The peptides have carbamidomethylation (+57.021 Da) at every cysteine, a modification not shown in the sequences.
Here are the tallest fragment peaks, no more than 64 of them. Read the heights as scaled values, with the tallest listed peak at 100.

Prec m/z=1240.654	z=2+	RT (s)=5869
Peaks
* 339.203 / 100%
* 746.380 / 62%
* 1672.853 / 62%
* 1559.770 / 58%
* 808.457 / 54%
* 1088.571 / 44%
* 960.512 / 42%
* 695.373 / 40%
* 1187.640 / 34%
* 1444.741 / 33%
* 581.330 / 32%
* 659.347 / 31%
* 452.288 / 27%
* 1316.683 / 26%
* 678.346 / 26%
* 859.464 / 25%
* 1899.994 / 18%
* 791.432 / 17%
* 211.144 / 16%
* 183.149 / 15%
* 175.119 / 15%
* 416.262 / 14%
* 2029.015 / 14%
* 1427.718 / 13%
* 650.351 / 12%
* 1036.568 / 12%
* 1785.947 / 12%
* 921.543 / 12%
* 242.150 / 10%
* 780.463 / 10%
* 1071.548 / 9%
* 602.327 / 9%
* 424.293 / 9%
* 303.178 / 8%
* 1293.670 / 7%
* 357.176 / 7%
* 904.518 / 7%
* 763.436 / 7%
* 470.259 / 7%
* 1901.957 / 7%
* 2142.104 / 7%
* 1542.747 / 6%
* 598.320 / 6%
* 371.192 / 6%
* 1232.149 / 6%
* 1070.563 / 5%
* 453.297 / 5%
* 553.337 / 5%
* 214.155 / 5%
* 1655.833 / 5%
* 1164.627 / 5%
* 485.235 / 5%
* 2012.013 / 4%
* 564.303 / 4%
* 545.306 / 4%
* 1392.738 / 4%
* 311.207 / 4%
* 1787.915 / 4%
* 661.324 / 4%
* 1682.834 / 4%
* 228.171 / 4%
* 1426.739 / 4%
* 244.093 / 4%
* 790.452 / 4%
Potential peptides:
#1 PLQIENIIDQEVQTLSGGELQR | high, 99%
Modified residues: none
Elemental formula: C106H178N30O38
Intensity explained: 95%
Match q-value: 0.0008
From protein: ATP-binding cassette sub-family E member 1 (ABCE1, P61221)
Residues: 448-469
Taxon: Homo sapiens
Order not shown by the fragments: P1-L2
Fragment ions: b3 at 339.203, y7 at 746.380, y15 at 1672.853, y14 at 1559.770, b7 at 808.457, y10 at 1088.571, y9 at 960.512, b6 at 695.373, y11 at 1187.640, y13 at 1444.741, b5 at 581.330, y6 at 659.347, b4 at 452.288, y12 at 1316.683, b6-NH3 at 678.346, y8 at 859.464, y17 at 1899.994, b7-NH3 at 791.432, b2 at 211.144, a2 at 183.149, y1 at 175.119, y3 at 416.262, y18 at 2029.015, y13-NH3 at 1427.718, b9 at 1036.568, y16 at 1785.947, b8 at 921.543, LQ internal at 242.150, a7 at 780.463, y19(2+) at 1071.548, y5 at 602.327, a4 at 424.293, y2 at 303.178, b11 at 1293.670, IEN internal at 357.176, b8-NH3 at 904.518, IENI internal at 470.259, y19 at 2142.104, y14-NH3 at 1542.747, QIE internal at 371.192, parent-NH3(2+) at 1232.149, y10-H2O at 1070.563, a5 at 553.337, LQ-CO internal at 214.155, y15-NH3 at 1655.833, b10 at 1164.627, QIEN internal at 485.235, b5-NH3 at 564.303, y4 at 545.306, b12 at 1392.738, a3 at 311.207, y13-H2O at 1426.739, EN internal at 244.093, b7-H2O at 790.452

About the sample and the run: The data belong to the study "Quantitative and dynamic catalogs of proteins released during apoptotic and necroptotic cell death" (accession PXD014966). The sample under study is from Homo sapiens. Conditions of this sample: time: 3 h; method: label-free. Protein digestion was performed with trypsin. Fragmentation type: HCD.